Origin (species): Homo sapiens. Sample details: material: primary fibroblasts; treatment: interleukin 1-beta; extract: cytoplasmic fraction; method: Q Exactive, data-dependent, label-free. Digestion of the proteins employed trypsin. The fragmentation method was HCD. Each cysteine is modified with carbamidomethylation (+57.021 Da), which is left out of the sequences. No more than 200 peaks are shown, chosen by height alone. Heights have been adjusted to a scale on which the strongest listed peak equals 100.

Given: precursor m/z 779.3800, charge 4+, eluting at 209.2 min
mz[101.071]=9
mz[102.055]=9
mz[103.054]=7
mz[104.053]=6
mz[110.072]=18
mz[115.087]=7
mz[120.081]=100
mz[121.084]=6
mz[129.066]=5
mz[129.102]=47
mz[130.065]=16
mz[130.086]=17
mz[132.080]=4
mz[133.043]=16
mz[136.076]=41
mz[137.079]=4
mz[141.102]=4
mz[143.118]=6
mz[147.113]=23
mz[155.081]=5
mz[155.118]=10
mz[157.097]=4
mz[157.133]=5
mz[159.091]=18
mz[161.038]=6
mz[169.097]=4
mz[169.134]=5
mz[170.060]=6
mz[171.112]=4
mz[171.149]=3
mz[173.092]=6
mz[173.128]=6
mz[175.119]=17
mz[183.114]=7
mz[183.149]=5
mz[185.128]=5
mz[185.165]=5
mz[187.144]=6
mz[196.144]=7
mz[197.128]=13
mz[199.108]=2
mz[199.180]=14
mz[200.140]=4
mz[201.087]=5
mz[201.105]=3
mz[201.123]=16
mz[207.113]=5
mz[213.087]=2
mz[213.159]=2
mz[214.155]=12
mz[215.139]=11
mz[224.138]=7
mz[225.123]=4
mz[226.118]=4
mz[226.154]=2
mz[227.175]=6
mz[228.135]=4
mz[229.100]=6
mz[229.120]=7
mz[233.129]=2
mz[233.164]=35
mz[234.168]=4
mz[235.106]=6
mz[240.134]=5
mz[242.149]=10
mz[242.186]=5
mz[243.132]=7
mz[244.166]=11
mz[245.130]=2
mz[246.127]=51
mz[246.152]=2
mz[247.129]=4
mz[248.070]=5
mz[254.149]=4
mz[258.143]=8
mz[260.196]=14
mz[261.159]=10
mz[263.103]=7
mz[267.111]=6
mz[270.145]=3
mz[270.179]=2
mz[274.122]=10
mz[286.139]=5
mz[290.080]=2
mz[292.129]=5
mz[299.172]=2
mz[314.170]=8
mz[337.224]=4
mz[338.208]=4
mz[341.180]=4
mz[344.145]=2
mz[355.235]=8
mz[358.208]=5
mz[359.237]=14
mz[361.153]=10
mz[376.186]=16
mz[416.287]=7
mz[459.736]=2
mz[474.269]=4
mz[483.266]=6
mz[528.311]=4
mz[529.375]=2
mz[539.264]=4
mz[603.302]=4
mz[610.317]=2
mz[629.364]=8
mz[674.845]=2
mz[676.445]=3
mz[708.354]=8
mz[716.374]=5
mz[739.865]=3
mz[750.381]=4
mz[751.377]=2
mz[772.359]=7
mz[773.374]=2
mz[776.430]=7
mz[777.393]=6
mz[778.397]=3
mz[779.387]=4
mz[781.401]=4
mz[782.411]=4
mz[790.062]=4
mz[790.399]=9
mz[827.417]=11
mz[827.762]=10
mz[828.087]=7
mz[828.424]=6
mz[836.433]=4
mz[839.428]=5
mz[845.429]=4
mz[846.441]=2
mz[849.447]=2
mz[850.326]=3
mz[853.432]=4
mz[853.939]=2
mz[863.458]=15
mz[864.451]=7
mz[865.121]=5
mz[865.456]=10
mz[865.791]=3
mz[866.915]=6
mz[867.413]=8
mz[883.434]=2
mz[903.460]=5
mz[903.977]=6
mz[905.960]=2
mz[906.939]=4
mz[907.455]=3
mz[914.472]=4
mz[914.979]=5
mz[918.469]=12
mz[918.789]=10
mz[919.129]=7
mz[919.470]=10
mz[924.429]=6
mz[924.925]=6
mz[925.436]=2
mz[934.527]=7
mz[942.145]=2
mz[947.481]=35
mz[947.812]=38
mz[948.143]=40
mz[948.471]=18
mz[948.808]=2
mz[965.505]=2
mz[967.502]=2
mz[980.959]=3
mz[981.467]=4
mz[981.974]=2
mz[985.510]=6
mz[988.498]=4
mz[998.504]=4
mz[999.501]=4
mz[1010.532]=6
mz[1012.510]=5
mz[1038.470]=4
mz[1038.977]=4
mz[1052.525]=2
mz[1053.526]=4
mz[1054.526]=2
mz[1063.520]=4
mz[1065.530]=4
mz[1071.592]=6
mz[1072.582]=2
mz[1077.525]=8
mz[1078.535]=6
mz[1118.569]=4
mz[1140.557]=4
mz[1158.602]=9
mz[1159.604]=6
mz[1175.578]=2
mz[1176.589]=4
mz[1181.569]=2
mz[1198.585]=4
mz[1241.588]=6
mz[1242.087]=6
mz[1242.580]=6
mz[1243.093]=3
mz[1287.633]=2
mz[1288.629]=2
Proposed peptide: CLSCILAQ(deam)QPDRLRDEELAELEDALR (confidence 0.30); or CLSCILAQQ(deam)PDRLRDEELAELEDALR (confidence 0.30); or CLSCILAQQPDRLRDEELAELEDALR isolated at M+1 (confidence 0.25)
Protein match: Tumor necrosis factor receptor type 1-associated DEATH domain protein (TRADD, Q15628)
Protein positions: 135-160
Identified fragments (best match): 175.119 -> y1 +R; 359.237 -> y3 +AL; 474.269 -> y4 +D; 603.302 -> y5 +E; 845.429 -> y7 +EL; 1158.602 -> y10 +ELA; 1287.633 -> y11 +E; 836.433 -> y14²⁺ +LRD; 914.472 -> y15²⁺ +R; 790.062 -> y20³⁺; 865.456 -> y22³⁺ +IL; 918.789 -> y23³⁺ +C; 985.510 -> y25³⁺ +LS; 274.122 -> b2 +CL; 361.153 -> b3 +S; 229.120 -> y4-NH3²⁺; 827.417 -> y7-H2O; 905.960 -> y15-NH3²⁺; 1140.557 -> y19-NH3²⁺; 1175.578 -> y20-H2O²⁺; 133.043 -> a1; 246.127 -> a2; 779.387 -> p⁴⁺; 101.071 -> Imm-Q; 102.055 -> Imm-E; 247.129 -> a2 iso1; 790.399 -> y20³⁺ iso1; 828.424 -> y7-H2O iso1; 865.791 -> y22³⁺ iso1; 914.979 -> y15²⁺ iso1; 919.129 -> y23³⁺ iso1; 919.470 -> y23³⁺ iso2; 1159.604 -> y10 iso1; 1288.629 -> y11 iso1